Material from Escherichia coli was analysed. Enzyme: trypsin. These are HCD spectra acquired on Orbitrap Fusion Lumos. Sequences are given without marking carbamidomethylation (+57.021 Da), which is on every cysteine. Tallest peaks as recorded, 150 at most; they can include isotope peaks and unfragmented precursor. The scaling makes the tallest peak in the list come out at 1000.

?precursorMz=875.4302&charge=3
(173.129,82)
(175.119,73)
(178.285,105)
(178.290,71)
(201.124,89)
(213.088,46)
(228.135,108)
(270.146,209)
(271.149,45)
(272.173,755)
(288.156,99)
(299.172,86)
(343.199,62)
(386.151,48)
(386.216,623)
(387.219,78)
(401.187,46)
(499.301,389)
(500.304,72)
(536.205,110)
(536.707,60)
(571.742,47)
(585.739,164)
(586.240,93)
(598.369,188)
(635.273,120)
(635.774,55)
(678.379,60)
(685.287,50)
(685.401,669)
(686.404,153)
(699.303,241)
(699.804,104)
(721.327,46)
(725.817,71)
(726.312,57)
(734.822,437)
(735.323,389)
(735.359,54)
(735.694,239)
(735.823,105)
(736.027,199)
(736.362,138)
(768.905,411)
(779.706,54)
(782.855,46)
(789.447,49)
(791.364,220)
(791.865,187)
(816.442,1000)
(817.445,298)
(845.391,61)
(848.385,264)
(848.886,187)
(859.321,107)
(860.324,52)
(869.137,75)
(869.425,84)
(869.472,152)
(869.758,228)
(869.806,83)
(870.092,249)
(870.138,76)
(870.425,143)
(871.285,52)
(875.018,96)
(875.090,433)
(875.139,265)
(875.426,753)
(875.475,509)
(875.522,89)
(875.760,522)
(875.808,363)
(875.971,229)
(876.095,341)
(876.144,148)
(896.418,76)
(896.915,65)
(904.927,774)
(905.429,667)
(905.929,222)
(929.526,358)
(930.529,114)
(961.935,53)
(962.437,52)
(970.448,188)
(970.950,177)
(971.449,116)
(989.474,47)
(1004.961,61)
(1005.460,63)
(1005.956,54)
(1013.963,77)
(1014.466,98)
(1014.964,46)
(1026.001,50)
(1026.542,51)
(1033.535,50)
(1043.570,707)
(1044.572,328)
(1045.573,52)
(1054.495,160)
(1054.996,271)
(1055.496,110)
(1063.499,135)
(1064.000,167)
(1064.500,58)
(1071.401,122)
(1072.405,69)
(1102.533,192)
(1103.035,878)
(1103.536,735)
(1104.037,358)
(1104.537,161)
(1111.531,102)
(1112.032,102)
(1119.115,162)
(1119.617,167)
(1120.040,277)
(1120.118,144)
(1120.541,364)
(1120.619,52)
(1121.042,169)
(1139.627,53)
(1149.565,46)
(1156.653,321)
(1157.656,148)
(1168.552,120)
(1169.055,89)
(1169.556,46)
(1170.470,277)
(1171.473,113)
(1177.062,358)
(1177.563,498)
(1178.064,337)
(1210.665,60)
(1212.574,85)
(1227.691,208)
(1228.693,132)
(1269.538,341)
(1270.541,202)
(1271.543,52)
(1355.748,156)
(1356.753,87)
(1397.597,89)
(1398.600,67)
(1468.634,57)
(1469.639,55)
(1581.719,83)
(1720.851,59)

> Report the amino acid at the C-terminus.
Arginine, written R.

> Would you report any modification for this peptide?
No modifications to list.

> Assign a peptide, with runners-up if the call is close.
SLSCHNCPDVVQALNLMSVLNPR, 99%

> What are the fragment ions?
y1: 175.119
y2: 272.173
y3: 386.216
y4: 499.301
y5: 598.369
y6: 685.401
y7: 816.442
y8: 929.526
y9: 1043.570
y10: 1156.653
y11: 1227.691
y12: 1355.748
y12++: 678.379
b2: 201.124
b3: 288.156
b7: 859.321
b9: 1071.401
b9++: 536.205
b10: 1170.470
b10++: 585.739
b11: 1269.538
b11++: 635.273
b12: 1397.597
b12++: 699.303
b13: 1468.634
b13++: 734.822
b14: 1581.719
b14++: 791.364
b15++: 848.385
b16++: 904.927
b17++: 970.448
b18++: 1013.963
b19++: 1063.499
b20++: 1120.040
b21++: 1177.062
y9-NH3: 1026.542
y10-NH3: 1139.627
y11-NH3: 1210.665
b3-H2O: 270.146
b13-H2O++: 725.817
b14-NH3++: 782.855
b16-NH3++: 896.418
b17-NH3++: 961.935
b18-H2O++: 1004.961
b19-H2O++: 1054.495
b20-NH3++: 1111.531
b21-NH3++: 1168.552
a2: 173.129
prec-H2O+++: 869.425
prec-NH3+++: 869.758
prec+++: 875.426
PD internal: 213.088
VQ internal: 228.135
VQA internal: 299.172
b3-H2O isotope: 271.149
y3 isotope: 387.219
y4 isotope: 500.304
b9++ isotope: 536.707
b10++ isotope: 586.240
b11++ isotope: 635.774
y6 isotope: 686.404
b12++ isotope: 699.804
b13-H2O++ isotope: 726.312
b13++ isotope: 735.323
b13++ 2nd isotope: 735.823
b14++ isotope: 791.865
y7 isotope: 817.445
b15++ isotope: 848.886
b7 isotope: 860.324
prec-NH3+++ isotope: 870.092
prec-NH3+++ 2nd isotope: 870.425
prec+++ isotope: 875.760
prec+++ 2nd isotope: 876.095
b16-NH3++ isotope: 896.915
b16++ isotope: 905.429
b16++ 2nd isotope: 905.929
y8 isotope: 930.529
b17-NH3++ isotope: 962.437
b17++ isotope: 970.950
b17++ 2nd isotope: 971.449
b18-H2O++ isotope: 1005.460
b18-H2O++ 2nd isotope: 1005.956
b18++ isotope: 1014.466
b18++ 2nd isotope: 1014.964
y9 isotope: 1044.572
y9 2nd isotope: 1045.573
b19-H2O++ isotope: 1054.996
b19-H2O++ 2nd isotope: 1055.496
b19++ isotope: 1064.000
b19++ 2nd isotope: 1064.500
b9 isotope: 1072.405
b20-NH3++ isotope: 1112.032
b20++ isotope: 1120.541
b20++ 2nd isotope: 1121.042
y10 isotope: 1157.656
b21-NH3++ isotope: 1169.055
b21-NH3++ 2nd isotope: 1169.556
b10 isotope: 1171.473
b21++ isotope: 1177.563
b21++ 2nd isotope: 1178.064
y11 isotope: 1228.693
b11 isotope: 1270.541
b11 2nd isotope: 1271.543
y12 isotope: 1356.753
b12 isotope: 1398.600
b13 isotope: 1469.639

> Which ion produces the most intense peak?
You are looking at y7 at m/z 816.442, which corresponds to the last 7 residues (MSVLNPR), charge 1+.